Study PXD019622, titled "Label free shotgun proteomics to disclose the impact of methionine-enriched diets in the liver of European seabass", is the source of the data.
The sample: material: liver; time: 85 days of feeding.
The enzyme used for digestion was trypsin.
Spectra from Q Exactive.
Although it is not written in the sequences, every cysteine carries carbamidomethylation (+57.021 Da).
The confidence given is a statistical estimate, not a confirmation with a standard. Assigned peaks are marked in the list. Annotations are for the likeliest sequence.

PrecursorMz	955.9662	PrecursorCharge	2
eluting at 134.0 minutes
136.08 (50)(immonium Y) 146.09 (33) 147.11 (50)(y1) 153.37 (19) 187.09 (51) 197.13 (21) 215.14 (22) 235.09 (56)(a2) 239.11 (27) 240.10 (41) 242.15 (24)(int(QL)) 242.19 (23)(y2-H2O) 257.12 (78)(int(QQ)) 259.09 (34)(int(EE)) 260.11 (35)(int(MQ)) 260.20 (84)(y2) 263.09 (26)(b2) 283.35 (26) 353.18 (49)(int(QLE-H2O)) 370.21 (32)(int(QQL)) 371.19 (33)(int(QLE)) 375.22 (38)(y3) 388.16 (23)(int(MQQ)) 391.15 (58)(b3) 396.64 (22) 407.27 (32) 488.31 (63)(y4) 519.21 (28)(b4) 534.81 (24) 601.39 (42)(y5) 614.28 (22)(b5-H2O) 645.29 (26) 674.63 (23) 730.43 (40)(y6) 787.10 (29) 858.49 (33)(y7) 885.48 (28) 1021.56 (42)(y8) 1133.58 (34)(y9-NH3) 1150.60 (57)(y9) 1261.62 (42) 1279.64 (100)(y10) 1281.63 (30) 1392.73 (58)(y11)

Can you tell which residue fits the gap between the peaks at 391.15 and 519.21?
The distance between the peaks is 128.06, which fits the residue mass of glutamine (Q), 128.06.

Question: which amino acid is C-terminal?
K = lysine.

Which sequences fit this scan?
MMQQLEEYQELLDIK - very strong